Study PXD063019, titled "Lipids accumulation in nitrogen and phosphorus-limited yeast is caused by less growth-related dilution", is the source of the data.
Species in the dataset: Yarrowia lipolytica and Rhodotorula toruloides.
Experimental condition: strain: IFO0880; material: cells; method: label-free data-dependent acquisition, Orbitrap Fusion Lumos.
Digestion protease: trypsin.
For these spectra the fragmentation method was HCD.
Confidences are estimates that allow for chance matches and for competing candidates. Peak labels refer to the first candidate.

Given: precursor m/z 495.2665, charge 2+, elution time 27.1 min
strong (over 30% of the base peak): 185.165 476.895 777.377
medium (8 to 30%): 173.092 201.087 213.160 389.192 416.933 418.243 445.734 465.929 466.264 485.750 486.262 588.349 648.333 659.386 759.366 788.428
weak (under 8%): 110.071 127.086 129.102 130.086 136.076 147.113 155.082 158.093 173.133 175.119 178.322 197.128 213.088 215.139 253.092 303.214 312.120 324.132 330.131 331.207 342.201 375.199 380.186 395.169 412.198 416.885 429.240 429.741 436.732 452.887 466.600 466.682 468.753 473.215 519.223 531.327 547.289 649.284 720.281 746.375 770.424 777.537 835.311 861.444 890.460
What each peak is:
y1 +K	147.113
y2 +R	303.214
y3 +D	418.243
y4 +E	547.289
y5 +T	648.333
y6 +E	777.377
y6^2+	389.192
y7 +I	890.460
y7^2+	445.734
b2 +VI	213.160
b3 +E	342.201
y1-18	129.102
y1-17	130.086
y6-18	759.366
y6-18^2+	380.186
y7-18^2+	436.732
a2	185.165
prec-18^2+	486.262
Proposed sequence: VIETEDRK (0.99)
Mods: none; Elemental formula: C41H72N12O16; Monoisotopic mass: 988.5189 Da; Matched intensity: 41%; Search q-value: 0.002; Stretches of unproven order: none